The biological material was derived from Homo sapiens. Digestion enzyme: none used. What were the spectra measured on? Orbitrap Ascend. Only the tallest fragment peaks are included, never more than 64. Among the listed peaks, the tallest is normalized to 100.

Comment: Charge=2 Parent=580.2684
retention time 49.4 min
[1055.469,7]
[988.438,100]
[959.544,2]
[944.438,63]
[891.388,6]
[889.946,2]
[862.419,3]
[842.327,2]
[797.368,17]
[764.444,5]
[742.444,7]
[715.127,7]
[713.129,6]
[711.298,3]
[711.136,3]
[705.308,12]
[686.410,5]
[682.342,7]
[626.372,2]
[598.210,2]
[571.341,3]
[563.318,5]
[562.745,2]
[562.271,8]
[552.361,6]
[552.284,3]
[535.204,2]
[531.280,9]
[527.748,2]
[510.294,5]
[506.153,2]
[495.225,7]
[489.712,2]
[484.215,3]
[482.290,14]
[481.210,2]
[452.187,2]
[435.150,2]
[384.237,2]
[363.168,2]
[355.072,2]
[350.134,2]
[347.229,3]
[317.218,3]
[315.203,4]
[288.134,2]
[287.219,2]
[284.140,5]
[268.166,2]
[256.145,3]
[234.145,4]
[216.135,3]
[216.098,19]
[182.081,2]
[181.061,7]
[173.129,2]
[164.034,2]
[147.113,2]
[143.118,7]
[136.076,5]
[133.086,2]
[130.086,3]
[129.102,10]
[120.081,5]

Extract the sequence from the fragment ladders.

The neutral mass calculated from the precursor m/z 580.2684 and charge 2+ is 1158.522 Da.

y series read C-terminus first; origin at water plus a proton (19.018):
y1 147.113: +128.095 = K
y2 234.145: +87.032 = S
y3 347.229: +113.084 = L/I
y4 510.294: +163.065 = Y
y6 682.342: +172.048 = a gap (could be D + G, in either order)
y7 797.368: +115.026 = D
y8 944.438: +147.070 = F
Beyond the last y ion, up to the whole peptide (MH+): 215.09 = a gap (could be N + T, or Q + S, in either order)

b ions, from the N-terminus, starting at a proton (1.007):
b2 216.098: +215.091 = a gap (could be N + T, or Q + S, in either order)
b3 363.168: +147.070 = F

Result: (215.091 Da)FD(172.048 Da)YLSK, incomplete where a mass is shown. I and L are not distinguished.

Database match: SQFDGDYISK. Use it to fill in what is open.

215.091 Da is SQ, whose residues add up to 215.091.
172.048 Da is GD, whose residues add up to 172.048.
Calculated mass 1158.519 Da; observed 1158.522 Da.

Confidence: 99%
Peak labels: 944.438 = y_8, 216.098 = b_2, 797.368 = y_7, 129.102 = y_1-H2O, 682.342 = y_6, 1055.469 = y_9-NH3, 120.081 = Imm-F, 510.294 = y_4, 136.076 = Imm-Y, 234.145 = y_2, 130.086 = y_1-NH3, 347.229 = y_3, 216.135 = y_2-H2O, 147.113 = y_1, 363.168 = b_3, 435.150 = internal-FDGD, 527.748 = y_9-H2O++